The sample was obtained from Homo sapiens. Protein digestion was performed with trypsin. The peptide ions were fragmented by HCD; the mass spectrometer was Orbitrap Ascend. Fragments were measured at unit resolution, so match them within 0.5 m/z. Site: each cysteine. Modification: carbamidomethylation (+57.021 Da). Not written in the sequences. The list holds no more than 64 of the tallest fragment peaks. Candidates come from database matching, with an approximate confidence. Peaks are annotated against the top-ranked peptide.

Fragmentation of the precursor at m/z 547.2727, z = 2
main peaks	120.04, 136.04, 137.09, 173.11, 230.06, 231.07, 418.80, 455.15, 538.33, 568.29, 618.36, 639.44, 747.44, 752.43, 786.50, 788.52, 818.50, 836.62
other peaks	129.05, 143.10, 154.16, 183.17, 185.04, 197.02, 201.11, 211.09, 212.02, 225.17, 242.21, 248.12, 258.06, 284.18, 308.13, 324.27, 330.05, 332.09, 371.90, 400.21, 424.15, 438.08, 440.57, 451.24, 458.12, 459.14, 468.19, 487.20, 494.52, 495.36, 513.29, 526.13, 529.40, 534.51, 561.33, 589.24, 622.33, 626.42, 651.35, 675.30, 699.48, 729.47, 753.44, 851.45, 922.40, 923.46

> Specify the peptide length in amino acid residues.
10 amino acid residues.

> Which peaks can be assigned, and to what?
284.18 = y2 +EK(+8.01), 568.29 = y5 +LGN, 639.44 = y6 +A, 786.50 = y7 +F, 308.13 = b3 +SGY, 526.13 = b5 +FA, 922.40 = b9-17, 455.15 = y4 or b4, 538.33 = precursor-18^2+, 120.04 = imm F, 136.04 = imm Y

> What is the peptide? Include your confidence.
SGYFALGNEK(+8.01) [confident]